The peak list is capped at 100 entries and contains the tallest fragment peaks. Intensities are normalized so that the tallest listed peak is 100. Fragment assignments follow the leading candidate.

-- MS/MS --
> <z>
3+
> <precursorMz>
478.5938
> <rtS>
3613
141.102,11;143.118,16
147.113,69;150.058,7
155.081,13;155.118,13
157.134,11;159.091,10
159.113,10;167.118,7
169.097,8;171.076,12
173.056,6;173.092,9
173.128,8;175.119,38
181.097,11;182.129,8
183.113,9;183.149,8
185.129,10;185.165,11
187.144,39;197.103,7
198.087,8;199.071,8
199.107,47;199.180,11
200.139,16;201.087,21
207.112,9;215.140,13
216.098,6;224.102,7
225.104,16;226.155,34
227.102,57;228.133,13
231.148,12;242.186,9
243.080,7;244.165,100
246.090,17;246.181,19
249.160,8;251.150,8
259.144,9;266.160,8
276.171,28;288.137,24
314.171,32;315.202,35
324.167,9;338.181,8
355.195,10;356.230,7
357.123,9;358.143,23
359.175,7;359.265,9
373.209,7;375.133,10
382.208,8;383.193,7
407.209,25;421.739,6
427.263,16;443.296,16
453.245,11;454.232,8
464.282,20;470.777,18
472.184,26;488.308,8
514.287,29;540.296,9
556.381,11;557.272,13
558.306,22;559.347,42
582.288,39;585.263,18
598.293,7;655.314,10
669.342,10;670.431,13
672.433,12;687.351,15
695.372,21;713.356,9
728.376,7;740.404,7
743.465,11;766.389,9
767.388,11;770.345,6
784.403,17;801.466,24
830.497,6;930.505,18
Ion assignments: [(147.113, "y1"), (226.155, "y2-H2O"), (244.165, "y2"), (259.144, "b2-NH3"), (276.171, "b2"), (315.202, "y3"), (356.230, "int. NLK"), (357.123, "int. EMN-H2O"), (358.143, "int. MPE"), (359.175, "int. MNL"), (375.133, "int. EMN"), (407.209, "b3"), (427.263, "int. NLKA"), (443.296, "y4"), (472.184, "int. PEMN"), (514.287, "y9^2+"), (556.381, "y5"), (801.466, "y7"), (930.505, "y8")]
Top candidate: FKMPEMNLKAPK (tentative, 50%); else FKMPEMNIKAPK (tentative, 50%)
Leucine and isoleucine cannot be told apart here.
Precursor neutral mass: 1432.760 Da

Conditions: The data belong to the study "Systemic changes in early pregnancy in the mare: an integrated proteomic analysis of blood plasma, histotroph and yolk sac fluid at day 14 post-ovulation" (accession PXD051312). Sample organism: Equus caballus. The digesting enzyme was trypsin. Which fragmentation method? HCD.